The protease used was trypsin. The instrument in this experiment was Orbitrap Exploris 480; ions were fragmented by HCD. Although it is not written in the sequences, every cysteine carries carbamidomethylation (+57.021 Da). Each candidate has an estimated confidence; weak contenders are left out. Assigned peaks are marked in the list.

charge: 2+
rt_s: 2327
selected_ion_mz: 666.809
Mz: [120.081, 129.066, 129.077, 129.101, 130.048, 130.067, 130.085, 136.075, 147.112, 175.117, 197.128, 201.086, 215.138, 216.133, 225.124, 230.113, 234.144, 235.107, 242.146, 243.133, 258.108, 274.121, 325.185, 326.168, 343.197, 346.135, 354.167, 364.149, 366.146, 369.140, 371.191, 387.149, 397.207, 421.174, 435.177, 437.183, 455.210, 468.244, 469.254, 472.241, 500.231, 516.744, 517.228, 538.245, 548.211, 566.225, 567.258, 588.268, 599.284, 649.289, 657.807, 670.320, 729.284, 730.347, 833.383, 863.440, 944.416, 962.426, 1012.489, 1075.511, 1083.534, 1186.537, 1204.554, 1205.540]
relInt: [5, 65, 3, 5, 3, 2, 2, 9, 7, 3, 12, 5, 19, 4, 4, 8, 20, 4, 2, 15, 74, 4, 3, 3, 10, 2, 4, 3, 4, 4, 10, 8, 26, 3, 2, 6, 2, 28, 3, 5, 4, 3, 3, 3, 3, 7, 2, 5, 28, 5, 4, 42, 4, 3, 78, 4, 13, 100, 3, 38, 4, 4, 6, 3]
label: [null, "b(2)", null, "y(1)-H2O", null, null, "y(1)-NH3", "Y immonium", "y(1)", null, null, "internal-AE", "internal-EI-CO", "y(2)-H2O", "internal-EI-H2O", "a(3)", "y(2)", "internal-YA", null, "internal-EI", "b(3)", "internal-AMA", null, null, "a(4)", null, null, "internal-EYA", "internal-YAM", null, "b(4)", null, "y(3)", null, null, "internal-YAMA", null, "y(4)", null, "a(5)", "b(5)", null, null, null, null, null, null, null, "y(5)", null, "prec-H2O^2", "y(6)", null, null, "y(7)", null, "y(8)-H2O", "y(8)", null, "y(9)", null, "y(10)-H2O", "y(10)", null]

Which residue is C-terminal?
K = lysine.

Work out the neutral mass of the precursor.
Subtract 1.00728 from the m/z and multiply the result by 2: 1331.603 Da.

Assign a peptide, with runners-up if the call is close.
GAEIEYAMAYSK (very high)

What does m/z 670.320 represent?
m/z 670.320 represents y(6), namely the last 6 residues (AMAYSK), charge 1+.

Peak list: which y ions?
y1, y2, y3, y4, y5, y6, y7, y8, y9 and y10.

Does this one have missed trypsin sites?
Missed sites: 0.